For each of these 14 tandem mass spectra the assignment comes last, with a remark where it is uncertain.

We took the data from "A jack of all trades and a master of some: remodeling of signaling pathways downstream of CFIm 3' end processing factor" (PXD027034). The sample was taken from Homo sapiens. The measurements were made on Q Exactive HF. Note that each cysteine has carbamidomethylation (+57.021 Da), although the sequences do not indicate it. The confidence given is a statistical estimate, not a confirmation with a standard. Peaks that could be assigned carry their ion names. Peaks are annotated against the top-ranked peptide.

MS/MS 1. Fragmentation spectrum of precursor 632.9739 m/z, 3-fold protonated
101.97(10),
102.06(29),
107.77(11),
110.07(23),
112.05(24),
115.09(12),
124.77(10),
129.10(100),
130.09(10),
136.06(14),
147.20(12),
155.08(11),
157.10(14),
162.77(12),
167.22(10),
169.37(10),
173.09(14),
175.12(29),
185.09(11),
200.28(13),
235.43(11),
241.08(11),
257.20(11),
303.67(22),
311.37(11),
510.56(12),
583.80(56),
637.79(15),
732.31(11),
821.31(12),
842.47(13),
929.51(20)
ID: unassigned

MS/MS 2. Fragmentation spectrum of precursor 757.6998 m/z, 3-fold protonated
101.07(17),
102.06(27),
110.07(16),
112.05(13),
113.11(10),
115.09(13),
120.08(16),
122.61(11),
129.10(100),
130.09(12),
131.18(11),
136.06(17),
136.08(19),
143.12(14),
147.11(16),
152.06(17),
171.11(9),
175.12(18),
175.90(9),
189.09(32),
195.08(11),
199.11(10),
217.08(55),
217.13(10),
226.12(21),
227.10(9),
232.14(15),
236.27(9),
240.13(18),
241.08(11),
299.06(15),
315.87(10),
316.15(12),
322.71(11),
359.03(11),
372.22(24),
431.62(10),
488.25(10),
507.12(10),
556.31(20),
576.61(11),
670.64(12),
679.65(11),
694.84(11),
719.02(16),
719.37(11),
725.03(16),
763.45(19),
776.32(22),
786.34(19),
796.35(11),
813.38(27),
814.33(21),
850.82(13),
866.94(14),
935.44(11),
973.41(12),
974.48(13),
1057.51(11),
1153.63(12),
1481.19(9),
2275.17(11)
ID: unknown

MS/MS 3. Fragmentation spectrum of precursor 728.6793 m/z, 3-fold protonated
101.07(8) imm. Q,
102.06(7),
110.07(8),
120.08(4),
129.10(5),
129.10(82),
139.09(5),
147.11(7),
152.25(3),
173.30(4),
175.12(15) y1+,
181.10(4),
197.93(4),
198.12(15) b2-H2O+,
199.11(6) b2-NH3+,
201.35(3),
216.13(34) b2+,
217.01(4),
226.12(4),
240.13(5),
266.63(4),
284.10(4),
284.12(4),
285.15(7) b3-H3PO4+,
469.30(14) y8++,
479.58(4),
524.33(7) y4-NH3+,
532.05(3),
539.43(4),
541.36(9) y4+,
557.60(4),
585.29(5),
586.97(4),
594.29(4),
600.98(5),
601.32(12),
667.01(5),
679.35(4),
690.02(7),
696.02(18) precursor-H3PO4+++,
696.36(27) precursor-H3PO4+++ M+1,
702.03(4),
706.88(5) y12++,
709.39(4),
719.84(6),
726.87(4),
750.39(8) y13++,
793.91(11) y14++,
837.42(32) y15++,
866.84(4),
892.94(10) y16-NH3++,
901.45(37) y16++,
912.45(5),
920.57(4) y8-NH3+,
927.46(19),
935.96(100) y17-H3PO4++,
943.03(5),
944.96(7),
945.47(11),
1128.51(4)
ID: SKS[+79.9663]QSSSNCSNPISVPLRR
Confidence: 0.95
Cleavages seen: 9 of 18 | Residues the ladder does not order: S1-K2, N8-N11, P12-V15, P16-R18

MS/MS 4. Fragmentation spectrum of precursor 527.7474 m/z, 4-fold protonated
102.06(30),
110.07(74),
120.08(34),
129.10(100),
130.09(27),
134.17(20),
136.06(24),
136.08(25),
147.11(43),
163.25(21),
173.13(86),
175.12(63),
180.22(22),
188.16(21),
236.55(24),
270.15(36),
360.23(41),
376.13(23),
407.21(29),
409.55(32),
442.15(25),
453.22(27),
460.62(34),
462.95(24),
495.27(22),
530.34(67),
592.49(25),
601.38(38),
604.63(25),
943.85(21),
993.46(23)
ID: no peptide assigned

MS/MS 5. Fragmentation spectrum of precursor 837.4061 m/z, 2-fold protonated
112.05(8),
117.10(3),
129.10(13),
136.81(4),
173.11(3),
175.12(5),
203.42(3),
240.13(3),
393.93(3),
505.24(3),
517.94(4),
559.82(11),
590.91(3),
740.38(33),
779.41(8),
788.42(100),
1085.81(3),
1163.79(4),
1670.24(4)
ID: unassigned

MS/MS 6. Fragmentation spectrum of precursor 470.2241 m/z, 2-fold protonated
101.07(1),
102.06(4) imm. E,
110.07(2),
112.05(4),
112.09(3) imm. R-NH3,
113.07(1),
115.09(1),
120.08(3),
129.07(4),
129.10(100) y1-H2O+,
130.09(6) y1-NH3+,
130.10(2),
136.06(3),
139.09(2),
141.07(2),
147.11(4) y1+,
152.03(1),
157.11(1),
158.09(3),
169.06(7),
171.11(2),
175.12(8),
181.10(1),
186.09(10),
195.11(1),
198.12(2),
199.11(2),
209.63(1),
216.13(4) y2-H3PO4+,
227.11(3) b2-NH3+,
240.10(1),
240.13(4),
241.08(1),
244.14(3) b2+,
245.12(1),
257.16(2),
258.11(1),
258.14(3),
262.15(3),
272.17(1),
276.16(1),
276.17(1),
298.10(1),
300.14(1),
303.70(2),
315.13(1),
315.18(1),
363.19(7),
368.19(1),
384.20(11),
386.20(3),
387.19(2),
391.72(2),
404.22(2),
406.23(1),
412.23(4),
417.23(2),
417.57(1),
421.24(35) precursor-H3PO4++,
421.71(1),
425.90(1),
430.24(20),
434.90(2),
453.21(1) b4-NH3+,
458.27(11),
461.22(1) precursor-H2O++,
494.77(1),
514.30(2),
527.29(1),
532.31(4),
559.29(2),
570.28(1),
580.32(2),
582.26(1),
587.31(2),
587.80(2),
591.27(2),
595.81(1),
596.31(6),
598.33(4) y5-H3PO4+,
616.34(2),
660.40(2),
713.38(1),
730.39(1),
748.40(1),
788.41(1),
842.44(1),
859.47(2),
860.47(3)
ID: RSEPRS[+79.9663]K
Confidence: 0.80
Also possible: RS[+79.9663]EPRSK (0.10); S[+79.9663]RASPVSR (0.05)

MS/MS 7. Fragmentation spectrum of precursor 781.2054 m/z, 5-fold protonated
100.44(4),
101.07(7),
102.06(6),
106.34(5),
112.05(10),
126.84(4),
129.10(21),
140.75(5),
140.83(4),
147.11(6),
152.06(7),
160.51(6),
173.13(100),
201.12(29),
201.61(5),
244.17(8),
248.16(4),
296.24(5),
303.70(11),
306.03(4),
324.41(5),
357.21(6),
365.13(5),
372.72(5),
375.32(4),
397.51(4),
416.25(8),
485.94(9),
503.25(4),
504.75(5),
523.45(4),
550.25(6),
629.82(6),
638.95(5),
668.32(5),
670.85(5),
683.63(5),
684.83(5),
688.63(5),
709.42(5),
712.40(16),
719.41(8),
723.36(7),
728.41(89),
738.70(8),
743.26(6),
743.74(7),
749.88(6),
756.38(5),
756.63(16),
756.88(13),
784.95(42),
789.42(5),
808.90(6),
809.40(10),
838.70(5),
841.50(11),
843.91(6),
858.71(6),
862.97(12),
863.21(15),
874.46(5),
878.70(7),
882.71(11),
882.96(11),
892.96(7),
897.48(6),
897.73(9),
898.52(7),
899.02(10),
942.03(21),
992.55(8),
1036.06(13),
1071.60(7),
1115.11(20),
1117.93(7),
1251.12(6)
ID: unknown

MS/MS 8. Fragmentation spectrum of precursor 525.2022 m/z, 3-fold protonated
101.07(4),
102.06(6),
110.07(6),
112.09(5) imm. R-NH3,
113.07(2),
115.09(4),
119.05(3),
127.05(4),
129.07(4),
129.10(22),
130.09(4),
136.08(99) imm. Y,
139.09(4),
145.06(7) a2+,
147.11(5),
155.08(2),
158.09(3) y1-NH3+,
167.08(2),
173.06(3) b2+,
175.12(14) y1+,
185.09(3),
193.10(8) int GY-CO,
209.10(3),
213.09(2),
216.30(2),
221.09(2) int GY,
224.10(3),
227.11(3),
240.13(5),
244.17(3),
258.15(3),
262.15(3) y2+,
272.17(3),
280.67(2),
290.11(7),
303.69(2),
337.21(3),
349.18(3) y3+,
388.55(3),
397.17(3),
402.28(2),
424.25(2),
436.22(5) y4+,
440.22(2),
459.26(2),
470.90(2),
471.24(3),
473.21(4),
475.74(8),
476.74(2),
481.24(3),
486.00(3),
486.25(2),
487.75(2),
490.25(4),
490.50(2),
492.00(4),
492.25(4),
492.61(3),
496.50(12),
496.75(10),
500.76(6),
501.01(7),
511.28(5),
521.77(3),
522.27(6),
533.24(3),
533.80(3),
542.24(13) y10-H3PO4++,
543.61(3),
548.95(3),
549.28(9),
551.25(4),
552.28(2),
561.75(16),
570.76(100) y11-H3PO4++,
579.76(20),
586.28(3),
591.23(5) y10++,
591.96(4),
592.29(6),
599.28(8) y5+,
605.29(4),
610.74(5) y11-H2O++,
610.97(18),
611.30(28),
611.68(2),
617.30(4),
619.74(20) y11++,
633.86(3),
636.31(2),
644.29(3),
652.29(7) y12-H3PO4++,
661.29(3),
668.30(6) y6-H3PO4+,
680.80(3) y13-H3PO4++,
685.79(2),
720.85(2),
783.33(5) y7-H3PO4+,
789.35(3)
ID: DGYGGSRDS[+79.9663]YSSSR
Confidence: 0.90
Also possible: DGYGGS[+79.9663]RDSYSSSR (0.05)
The peaks do not settle the modification site.
Cleavages seen: 8 of 13 | Residues the ladder does not order: D1-G2, G5-S9

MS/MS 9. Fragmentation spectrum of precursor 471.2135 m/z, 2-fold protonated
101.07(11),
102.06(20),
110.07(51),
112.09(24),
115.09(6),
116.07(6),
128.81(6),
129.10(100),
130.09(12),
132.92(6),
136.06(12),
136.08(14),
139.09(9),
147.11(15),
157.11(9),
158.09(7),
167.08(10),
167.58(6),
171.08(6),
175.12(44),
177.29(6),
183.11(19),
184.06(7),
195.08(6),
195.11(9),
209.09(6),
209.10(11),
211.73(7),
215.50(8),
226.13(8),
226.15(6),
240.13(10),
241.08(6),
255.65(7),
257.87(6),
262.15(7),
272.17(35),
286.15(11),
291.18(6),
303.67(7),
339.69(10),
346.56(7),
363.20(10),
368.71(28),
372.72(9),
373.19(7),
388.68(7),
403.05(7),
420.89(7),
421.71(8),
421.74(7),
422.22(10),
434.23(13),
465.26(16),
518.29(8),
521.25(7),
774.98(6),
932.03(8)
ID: not identified

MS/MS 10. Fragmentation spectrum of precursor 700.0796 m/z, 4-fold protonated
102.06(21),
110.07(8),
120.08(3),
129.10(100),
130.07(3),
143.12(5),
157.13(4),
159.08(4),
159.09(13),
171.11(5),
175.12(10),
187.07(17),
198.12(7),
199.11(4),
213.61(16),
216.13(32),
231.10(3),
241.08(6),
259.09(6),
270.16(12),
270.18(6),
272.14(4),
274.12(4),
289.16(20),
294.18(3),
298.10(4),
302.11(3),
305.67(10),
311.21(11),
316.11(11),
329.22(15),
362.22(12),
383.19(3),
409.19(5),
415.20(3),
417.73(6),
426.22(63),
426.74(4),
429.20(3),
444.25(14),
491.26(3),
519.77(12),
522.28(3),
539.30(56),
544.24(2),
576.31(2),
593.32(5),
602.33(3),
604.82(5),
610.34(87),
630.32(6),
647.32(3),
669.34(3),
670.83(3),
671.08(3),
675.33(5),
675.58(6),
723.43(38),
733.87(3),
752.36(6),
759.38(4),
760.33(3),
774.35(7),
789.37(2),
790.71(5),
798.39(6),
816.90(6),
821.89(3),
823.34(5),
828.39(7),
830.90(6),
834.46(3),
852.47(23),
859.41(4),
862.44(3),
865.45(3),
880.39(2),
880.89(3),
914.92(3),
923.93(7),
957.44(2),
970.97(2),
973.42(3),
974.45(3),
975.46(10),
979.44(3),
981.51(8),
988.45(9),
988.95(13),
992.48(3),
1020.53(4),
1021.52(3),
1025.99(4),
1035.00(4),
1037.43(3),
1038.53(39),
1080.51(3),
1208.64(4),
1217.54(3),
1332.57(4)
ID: none found

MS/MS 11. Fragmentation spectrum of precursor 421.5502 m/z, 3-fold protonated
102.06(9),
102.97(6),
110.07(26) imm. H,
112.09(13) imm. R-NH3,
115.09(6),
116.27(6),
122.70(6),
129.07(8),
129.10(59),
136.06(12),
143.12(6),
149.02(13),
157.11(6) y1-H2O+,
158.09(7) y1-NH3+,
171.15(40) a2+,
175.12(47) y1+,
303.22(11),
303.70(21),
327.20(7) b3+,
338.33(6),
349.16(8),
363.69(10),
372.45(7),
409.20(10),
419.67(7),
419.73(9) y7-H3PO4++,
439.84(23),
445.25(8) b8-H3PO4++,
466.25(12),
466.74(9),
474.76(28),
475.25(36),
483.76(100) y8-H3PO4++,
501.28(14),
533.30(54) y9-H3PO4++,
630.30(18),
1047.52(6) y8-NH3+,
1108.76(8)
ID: VVQS[+79.9663]VRHTTR
Confidence: 0.70
Also possible: VVQSVRHT[+79.9663]TR (0.20); VVQSVRHTT[+79.9663]R (0.10)
The peaks do not settle the modification site.

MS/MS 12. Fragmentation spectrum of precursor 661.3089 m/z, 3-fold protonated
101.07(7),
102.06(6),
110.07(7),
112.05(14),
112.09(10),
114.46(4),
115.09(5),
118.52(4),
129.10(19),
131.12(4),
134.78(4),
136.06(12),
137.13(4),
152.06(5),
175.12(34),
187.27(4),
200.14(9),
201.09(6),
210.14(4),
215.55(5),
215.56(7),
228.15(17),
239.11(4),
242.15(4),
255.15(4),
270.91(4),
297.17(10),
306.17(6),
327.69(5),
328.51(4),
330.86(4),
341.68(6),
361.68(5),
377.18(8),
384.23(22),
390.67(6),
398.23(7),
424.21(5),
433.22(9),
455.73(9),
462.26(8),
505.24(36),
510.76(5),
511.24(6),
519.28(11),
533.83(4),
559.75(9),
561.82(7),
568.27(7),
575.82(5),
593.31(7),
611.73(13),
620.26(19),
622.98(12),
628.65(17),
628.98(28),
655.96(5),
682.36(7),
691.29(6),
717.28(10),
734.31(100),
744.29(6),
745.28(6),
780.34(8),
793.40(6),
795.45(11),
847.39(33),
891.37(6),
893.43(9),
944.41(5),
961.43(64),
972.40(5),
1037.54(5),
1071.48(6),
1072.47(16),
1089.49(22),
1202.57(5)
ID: no peptide assigned

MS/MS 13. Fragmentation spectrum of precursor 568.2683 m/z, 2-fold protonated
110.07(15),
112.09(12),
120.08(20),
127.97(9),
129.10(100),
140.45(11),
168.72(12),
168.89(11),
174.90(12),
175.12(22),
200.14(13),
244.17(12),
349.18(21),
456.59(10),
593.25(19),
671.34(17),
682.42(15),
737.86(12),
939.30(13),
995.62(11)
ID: unknown

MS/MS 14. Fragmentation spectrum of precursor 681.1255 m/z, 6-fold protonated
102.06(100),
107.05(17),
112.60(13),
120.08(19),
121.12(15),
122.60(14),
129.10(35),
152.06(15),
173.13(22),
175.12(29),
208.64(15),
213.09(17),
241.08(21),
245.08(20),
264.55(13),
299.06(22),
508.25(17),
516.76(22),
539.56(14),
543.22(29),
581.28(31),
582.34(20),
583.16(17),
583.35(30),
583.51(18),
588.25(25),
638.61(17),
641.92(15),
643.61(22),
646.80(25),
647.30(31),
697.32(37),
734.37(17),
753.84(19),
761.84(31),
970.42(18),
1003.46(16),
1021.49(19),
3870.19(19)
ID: unknown